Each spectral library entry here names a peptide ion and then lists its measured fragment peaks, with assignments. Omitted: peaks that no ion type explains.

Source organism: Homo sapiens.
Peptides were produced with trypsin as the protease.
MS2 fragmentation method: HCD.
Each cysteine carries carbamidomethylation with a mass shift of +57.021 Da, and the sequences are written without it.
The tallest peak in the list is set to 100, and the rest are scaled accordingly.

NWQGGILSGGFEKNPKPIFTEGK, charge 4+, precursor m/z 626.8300
-----
[129.102,100] [y(1)-H2O]
[120.081,94] [immonium F]
[791.429,51] [y(7)]
[273.135,44] [a(2)]
[159.092,42] [immonium W]
[147.113,29] [y(1)]
[868.455,27] [y(16)(2+)]
[204.134,26] [y(2)]
[1016.579,22] [y(9)]
[581.295,21] [y(5)]
[102.055,19] [immonium E]
[130.086,18] [y(1)-NH3]
[101.071,16] [immonium Q]
[228.134,15] [int. GGI]
[434.225,13] [y(4)]
[301.130,12] [b(2)]
[315.169,9] [y(3)-H2O]
[824.939,9] [y(15)(2+)]
[924.999,9] [y(17)(2+)]
[186.124,9] [y(2)-H2O]
[1130.624,8] [y(10)]
[243.108,8] [int. QGG]
[284.100,8] [b(2)-NH3]
-----
Match confidence: 99%

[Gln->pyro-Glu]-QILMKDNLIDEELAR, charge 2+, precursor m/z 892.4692
-----
[1187.594,100] [y(10)]
[338.208,64] [b(3)]
[617.327,54] [y(5)]
[845.438,53] [y(7)]
[732.354,52] [y(6)]
[1072.567,46] [y(9)]
[1315.690,41] [y(11)]
[658.348,39] [y(11)(2+)]
[883.960,28] [precursor-NH3(2+)]
[712.372,25] [b(6)]
[723.868,23] [y(12)(2+)]
[958.523,22] [y(8)]
[260.143,20] [int. MK]
[488.286,17] [y(4)]
[359.241,16] [y(3)]
[175.119,15] [y(1)]
[780.412,13] [y(13)(2+)]
[246.157,10] [y(2)]
[1446.730,10] [y(12)]
[883.464,10] [precursor-H2O(2+)]
[1167.612,9] [b(10)]
[694.361,9] [b(6)-H2O]
[826.416,9] [b(7)]
[1298.664,8] [y(11)-NH3]
[469.250,7] [b(4)]
[939.495,7] [b(8)]
[1170.566,6] [y(10)-NH3]
[1055.538,6] [y(9)-NH3]
[310.213,6] [a(3)]
[471.258,5] [y(4)-NH3]
[375.169,5] [int. MKD]
[911.503,4] [a(8)]
[599.317,4] [y(5)-H2O]
[649.836,4] [y(11)-NH3(2+)]
[1052.591,3] [b(9)]
[343.164,3] [int. DNL]
[922.473,3] [b(8)-NH3]
[809.390,3] [b(7)-NH3]
[197.129,3] [a(2)]
[771.895,3] [y(13)-NH3(2+)]
[244.130,2] [int. KD]
[229.131,2] [y(2)-NH3]
[374.120,2] [int. DEE]
[230.077,2] [int. DN]
[1035.561,2] [b(9)-NH3]
[342.215,2] [y(3)-NH3]
-----
Match confidence: 99%

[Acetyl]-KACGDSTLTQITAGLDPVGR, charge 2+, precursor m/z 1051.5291
-----
[428.260,100] [y(4)]
[1043.021,81] [precursor-NH3(2+)]
[885.479,42] [y(9)]
[1674.790,42] [b(16)]
[1042.524,41] [precursor-H2O(2+)]
[1227.664,37] [y(12)]
[1528.828,27] [y(15)]
[1126.617,20] [y(11)]
[574.229,19] [b(5)]
[784.430,19] [y(8)]
[713.394,18] [y(7)]
[1217.576,17] [b(11)]
[1860.892,16] [y(18)]
[998.556,15] [y(10)]
[1700.867,14] [y(17)]
[1340.752,14] [y(13)]
[875.390,12] [b(8)]
[543.286,12] [y(5)]
[1104.500,10] [b(10)]
[232.139,9] [y(2)]
[976.442,9] [b(9)]
[171.112,8] [b(1)]
[1441.803,8] [y(14)]
[402.179,7] [b(3)]
[857.388,7] [b(8)-H2O]
[1199.559,7] [b(11)-H2O]
[958.430,6] [b(9)-H2O]
[762.310,6] [b(7)]
[242.148,5] [b(2)]
[143.118,5] [a(1)]
[175.118,5] [y(1)]
[1109.587,4] [y(11)-NH3]
-----
Match confidence: 99%